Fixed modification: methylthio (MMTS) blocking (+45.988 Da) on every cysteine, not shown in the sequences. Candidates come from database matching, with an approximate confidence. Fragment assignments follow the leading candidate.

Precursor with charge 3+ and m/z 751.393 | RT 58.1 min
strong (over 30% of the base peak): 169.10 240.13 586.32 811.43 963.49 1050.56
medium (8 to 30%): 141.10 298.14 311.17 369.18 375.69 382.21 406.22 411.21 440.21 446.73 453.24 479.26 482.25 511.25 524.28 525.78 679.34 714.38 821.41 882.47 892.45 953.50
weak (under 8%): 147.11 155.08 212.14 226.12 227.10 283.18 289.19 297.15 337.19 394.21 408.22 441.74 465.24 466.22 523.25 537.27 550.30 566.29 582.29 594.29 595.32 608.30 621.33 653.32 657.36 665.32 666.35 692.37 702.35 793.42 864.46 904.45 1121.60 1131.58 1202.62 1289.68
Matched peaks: 147.11 -> y1 | 289.19 -> y3 | 586.32 -> y6 | 657.36 -> y7 | 714.38 -> y8 | 811.43 -> y9 | 406.22 -> y9++ | 882.47 -> y10 | 441.74 -> y10++ | 953.50 -> y11 | 1050.56 -> y12 | 525.78 -> y12++ | 1121.60 -> y13 | 1289.68 -> y15 | 169.10 -> b2 | 298.14 -> b3 | 369.18 -> b4 | 440.21 -> b5 | 511.25 -> b6 | 608.30 -> b7 | 679.34 -> b8 | 821.41 -> b10 | 892.45 -> b11 | 963.49 -> b12 | 1131.58 -> b14 | 1202.62 -> b15 | 793.42 -> y9-H2O | 864.46 -> y10-H2O | 141.10 -> a2 | 155.08 -> internal PG | 226.12 -> internal APG | 227.10 -> internal PE | 240.13 -> internal AAP | 297.15 -> internal AAPG | 311.17 -> internal AAAP | 337.19 -> internal PAAP | 382.21 -> internal PAAAA | 394.21 -> internal PAAPG | 408.22 -> internal PAAPA | 453.24 -> internal PAAAAA | 465.24 -> internal PAAPGA | 479.26 -> internal PAAPAA | 523.25 -> internal PGAPAE | 537.27 -> internal PEAAAP
Proposed sequence: APEAAAPAAAAAPAAPAAPGAPAEAAK (confidence 98%)
Theoretical neutral mass: 2251.1597 Da
Bond coverage: 20 of 26
Neutral mass: 2251.157 Da
Residues whose order the peaks leave open: A1-P2, P13-A14, P22-E24

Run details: The sample material stems from Marchantia polymorpha. For digestion, trypsin was used. Run on Orbitrap Exploris 480, fragmented with HCD.